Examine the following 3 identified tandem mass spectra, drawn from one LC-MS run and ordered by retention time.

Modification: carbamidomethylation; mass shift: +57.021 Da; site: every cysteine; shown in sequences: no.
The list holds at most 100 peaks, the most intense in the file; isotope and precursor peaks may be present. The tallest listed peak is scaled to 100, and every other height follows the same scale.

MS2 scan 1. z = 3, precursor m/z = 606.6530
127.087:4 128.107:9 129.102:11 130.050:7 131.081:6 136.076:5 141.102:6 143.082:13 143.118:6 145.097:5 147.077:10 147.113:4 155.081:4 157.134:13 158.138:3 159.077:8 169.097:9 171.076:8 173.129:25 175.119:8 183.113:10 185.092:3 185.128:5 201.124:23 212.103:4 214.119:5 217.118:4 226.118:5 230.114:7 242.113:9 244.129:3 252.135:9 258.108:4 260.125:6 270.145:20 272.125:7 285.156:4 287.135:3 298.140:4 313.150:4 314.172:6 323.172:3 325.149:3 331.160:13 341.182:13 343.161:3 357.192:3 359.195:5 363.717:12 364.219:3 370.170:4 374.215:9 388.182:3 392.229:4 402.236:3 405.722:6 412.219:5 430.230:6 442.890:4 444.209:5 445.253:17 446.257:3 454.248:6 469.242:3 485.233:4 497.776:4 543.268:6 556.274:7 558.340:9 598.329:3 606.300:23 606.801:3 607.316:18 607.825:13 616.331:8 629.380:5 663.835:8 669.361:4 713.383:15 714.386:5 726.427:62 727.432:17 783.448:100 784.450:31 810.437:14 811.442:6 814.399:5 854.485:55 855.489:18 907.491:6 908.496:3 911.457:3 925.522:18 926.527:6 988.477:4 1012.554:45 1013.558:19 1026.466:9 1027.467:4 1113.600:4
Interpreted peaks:
147.113 → y1
616.331 → y6
713.383 → y7
357.192 → y7 2+
810.437 → y8
405.722 → y8 2+
907.491 → y9
454.248 → y9 2+
169.097 → b2
270.145 → b3
341.182 → b4
556.274 → b6
669.361 → b7
911.457 → b9
129.102 → y1-H2O
252.135 → b3-H2O
323.172 → b4-H2O
141.102 → a2
714.386 → y7 M+1
811.442 → y8 M+1
908.496 → y9 M+1
First choice: APTASQIQNPPPPPSSTK, 99%

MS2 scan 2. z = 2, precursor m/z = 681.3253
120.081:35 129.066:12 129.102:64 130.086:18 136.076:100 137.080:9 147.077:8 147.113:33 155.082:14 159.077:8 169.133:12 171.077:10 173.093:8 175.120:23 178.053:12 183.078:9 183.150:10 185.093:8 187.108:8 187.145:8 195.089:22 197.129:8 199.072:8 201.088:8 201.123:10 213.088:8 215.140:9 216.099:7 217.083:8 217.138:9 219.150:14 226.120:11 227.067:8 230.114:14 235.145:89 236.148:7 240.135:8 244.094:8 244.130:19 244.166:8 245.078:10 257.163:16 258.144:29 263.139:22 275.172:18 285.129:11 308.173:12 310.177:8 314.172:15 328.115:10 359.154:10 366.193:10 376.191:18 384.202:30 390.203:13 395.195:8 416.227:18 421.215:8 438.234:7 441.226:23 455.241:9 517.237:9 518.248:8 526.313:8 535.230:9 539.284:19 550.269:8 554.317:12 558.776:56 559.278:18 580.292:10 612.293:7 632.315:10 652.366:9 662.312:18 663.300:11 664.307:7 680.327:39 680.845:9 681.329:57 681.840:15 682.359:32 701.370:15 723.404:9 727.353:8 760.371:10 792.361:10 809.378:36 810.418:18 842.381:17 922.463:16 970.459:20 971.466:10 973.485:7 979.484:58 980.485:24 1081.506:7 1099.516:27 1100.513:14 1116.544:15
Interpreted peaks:
147.113 → y1
310.177 → y2
438.234 → y3
539.284 → y4
652.366 → y5
723.404 → y6
970.459 → y8
1099.516 → y9
263.139 → b2
129.102 → y1-H2O
130.086 → y1-NH3
1081.506 → y9-H2O
235.145 → a2
681.329 → precursor 2+
136.076 → immonium Y
137.080 → immonium Y M+1
236.148 → a2 M+1
971.466 → y8 M+1
1100.513 → y9 M+1
First choice: YVECSALTQYK, 99%
Probable co-eluting peptide: VFHGIFGSQDQK/2 at m/z 681.85, with y2 275.172, b3 384.202, b4 441.226, y6 662.312, y7 809.378, y8 922.463, b9 973.485, y9 979.484, y10 1116.544

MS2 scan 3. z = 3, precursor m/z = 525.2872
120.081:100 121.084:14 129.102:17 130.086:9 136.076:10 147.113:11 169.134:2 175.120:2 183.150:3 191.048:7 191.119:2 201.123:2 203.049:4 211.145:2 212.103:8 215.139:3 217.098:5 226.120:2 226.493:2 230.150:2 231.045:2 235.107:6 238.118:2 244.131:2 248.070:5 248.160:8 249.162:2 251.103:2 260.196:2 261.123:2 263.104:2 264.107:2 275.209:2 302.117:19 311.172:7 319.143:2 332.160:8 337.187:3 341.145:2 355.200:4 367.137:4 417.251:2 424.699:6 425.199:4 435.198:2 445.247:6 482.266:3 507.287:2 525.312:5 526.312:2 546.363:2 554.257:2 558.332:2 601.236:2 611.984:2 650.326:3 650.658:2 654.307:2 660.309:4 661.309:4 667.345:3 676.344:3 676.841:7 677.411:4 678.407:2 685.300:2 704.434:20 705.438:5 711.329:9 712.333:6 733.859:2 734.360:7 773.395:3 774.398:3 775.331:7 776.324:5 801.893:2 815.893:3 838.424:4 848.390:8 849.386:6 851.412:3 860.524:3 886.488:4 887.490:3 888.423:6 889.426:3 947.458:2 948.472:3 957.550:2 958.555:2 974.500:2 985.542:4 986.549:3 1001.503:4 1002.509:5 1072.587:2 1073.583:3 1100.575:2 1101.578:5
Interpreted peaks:
147.113 → y1
275.209 → y2
546.363 → y5
677.411 → y6
211.145 → b2
667.345 → b8
129.102 → y1-H2O
130.086 → y1-NH3
183.150 → a2
First choice: LPAGGVGDMVMATVKK, 90%

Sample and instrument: Source organism: Sporothrix sp. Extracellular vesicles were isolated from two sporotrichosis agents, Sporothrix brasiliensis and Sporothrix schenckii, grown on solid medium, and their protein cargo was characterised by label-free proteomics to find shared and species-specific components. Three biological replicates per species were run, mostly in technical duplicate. Enzyme: trypsin. Mass spectrometer: Orbitrap Exploris 480. Fragmentation method: HCD.